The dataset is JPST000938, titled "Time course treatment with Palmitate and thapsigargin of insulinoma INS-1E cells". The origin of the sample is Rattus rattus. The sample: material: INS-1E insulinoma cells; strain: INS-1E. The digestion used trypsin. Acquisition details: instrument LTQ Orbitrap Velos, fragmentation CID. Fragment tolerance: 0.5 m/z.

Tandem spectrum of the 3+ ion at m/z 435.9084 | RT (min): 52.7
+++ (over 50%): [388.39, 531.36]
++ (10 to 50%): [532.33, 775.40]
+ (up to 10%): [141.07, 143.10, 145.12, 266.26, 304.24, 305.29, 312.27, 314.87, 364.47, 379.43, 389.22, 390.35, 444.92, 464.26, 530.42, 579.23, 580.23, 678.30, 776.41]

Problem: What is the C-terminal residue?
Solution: That is arginine (R).

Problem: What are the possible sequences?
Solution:
  (+304.21)-LLPVDC(+57.02)ER 0.99

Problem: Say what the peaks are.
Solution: 388.39 [y(6)++]; 531.36 [b(2)]; 775.40 [y(6)]; 532.33 [b(2) 13C]; 579.23 [y(4)]; 379.43 [y(6)-H2O++]; 314.87 [b(3)++]; 444.92 [y(7)++]; 776.41 [y(6) 13C]; 266.26 [b(2)++]; 678.30 [y(5)]; 364.47 [b(4)++]; 390.35 [a(1)]; 580.23 [y(4) 13C]; 304.24 [y(2)]; 464.26 [y(3)]

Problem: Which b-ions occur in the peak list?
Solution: b2, b3 and b4.